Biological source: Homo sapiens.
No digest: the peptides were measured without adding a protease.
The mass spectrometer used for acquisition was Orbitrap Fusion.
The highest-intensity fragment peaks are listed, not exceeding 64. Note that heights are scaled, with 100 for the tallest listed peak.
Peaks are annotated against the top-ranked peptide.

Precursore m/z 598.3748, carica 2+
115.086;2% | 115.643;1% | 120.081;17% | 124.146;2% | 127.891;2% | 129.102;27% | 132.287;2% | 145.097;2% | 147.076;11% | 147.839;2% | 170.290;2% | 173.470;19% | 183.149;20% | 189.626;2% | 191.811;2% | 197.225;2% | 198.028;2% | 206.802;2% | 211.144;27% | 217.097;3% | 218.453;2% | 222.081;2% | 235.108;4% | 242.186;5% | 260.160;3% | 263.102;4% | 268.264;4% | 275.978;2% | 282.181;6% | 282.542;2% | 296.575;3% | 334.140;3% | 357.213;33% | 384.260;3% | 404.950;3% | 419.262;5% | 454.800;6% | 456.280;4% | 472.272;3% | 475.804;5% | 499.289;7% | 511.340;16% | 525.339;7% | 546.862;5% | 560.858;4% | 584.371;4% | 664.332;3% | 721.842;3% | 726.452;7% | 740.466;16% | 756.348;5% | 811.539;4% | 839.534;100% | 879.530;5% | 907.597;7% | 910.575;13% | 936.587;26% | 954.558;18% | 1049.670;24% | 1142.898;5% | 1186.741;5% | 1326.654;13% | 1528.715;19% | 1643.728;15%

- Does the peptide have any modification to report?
  No reportable modification.

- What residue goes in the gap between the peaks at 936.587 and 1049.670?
  The separation is 113.083, consistent with leucine or isoleucine (L/I) at residue mass 113.084.

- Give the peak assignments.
  839.534 b8 | 357.213 y4 | 211.144 internal PL | 936.587 b9 | 1049.670 b10 | 183.149 internal PL-CO | 954.558 y10 | 740.466 b7 | 147.076 y2 | 525.339 b10²⁺ | 282.181 internal PLA | 242.186 b2 | 560.858 b11²⁺ | 811.539 a8 | 584.371 b5 | 456.280 b4 | 384.260 internal KGVV | 260.160 y3

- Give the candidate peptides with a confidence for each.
  IKVDKGVVPLAG
Probability: 99%

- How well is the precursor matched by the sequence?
  That is an error of +1.2 ppm, since the calculated m/z is 598.3741.